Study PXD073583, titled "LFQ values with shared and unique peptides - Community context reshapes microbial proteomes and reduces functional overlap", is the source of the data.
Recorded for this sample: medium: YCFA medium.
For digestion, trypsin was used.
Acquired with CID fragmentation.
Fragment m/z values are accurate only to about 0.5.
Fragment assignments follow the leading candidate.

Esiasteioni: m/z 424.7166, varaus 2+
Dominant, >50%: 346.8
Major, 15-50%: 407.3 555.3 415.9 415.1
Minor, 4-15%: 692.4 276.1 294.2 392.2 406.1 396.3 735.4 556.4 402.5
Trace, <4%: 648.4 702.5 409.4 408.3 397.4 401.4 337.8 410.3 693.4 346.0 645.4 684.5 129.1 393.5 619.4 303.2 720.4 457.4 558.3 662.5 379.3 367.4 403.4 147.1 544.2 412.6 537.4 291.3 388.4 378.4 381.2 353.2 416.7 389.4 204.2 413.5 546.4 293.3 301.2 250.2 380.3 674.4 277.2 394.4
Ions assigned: 276.1 = b3-H2O | 294.2 = b3 | 346.8 = y6++ | 392.2 = y4 | 396.3 = y7++ | 415.9 = precursor-H2O++ | 457.4 = b4 | 555.3 = y5 | 556.4 = y5 13C | 645.4 = b6 | 684.5 = b7-H2O | 692.4 = y6 | 693.4 = y6 13C | 702.5 = b7
ID: GVHYTSGK
Probability correct: 0.99
Mods: none
Calculated monoisotopic mass: 847.4188 Da
Matched intensity: 60%
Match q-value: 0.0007
Protein's organism: Butyrivibrio fibrisolvens
Order not fixed by the main ion series: T5-S6